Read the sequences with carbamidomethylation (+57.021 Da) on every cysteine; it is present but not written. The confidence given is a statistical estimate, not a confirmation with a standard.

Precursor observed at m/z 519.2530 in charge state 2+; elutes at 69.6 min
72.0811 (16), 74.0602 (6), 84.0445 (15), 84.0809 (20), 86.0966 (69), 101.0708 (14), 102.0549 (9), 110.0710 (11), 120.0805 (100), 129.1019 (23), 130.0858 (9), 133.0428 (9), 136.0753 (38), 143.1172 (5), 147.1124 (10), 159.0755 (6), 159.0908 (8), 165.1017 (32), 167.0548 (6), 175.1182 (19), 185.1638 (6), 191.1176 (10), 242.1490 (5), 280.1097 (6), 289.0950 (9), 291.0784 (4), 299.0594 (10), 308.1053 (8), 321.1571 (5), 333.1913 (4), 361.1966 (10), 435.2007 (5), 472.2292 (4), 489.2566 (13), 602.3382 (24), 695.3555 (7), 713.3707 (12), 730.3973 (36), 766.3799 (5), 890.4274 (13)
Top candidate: FCQLQWR
How sure: very strong
Modifications: only the fixed ones
Calculated mass: 1036.4913 Da
Mass error: +0.2 ppm
Matched intensity: 60%
Bonds covered: 6 of 6
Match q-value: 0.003
Order taken from the database: none
What each peak is:
y1 +R: 175.1182
y2 +W: 361.1966
y3 +Q: 489.2566
y4 +L: 602.3382
y5 +Q: 730.3973
y6 +C: 890.4274
b2 +FC: 308.1053
y3-NH3: 472.2292
y5-NH3: 713.3707
a2: 280.1097
internal-QL: 242.1490
internal-CQ: 289.0950
immonium Q-NH3: 84.0445
immonium L/I: 86.0966
immonium Q: 101.0708
immonium F: 120.0805
immonium C(cam): 133.0428
immonium W: 159.0908

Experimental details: Species sampled: Mytilus edulis. Digestive gland mitochondria; Pro-Q Diamond phosphoprotein enrichment; short SDS-PAGE, in-gel reduction, alkylation, trypsin digestion, StageTip cleanup; nano-LC reversed phase ESI-MS/MS on Q Exactive Plus, label-free. Sample details: material: digestive gland mitochondria; extract: phosphoprotein enrichment; treatment: normoxic control. The protein sample was treated with trypsin for digestion.